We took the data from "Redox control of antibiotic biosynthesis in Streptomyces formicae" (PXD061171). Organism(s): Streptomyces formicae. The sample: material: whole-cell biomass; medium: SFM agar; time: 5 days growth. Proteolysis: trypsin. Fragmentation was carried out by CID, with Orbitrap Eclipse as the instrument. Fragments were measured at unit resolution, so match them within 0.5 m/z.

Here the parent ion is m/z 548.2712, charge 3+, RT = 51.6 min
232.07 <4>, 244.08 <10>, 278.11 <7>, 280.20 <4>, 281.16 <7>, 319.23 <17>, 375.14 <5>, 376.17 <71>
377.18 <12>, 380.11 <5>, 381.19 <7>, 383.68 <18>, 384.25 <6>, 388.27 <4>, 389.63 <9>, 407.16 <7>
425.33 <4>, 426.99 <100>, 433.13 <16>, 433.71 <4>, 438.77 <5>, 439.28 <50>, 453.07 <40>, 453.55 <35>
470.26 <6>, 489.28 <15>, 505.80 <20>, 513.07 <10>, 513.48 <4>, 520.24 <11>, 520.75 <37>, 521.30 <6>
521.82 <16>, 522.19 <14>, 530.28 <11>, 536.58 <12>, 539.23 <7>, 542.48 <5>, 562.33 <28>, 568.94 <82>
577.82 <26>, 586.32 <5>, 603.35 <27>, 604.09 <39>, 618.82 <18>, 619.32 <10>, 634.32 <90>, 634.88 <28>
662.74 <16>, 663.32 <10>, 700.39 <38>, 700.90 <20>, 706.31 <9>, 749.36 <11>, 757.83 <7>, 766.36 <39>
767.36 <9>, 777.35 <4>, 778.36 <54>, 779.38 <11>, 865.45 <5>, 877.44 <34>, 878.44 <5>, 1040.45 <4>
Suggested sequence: (tmtpro)-GDDGEVYNLGSGR (firm, 99%)
Calculated monoisotopic mass: 1641.7919 Da | Error: -0.1 ppm | Explained intensity: 54% | Bond coverage: 7 of 12 | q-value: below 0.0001 | Taxon: Streptomyces formicae | Precursor neutral mass: 1641.792 Da | Order taken from the database: G1-E5, G12-R13
Peak labels:
y(2) 232.07
y(3) 319.23
y(4) 376.17
y(5) 489.28
y(6) 603.35
y(7) 766.36
y(7)^2 383.68
y(8) 865.45
y(8)^2 433.13
b(5) 778.36
b(6) 877.44
b(6)^2 439.28
b(7) 1040.45
b(7)^2 520.75
b(8)^2 577.82
b(9)^2 634.32
b(10)^2 662.74
b(11)^2 706.31
y(6)-NH3 586.32
y(7)-NH3 749.36
b(8)-H2O^2 568.94
y(4)+i 377.18
y(7)+i 767.36
b(5)+i 779.38
b(6)+i 878.44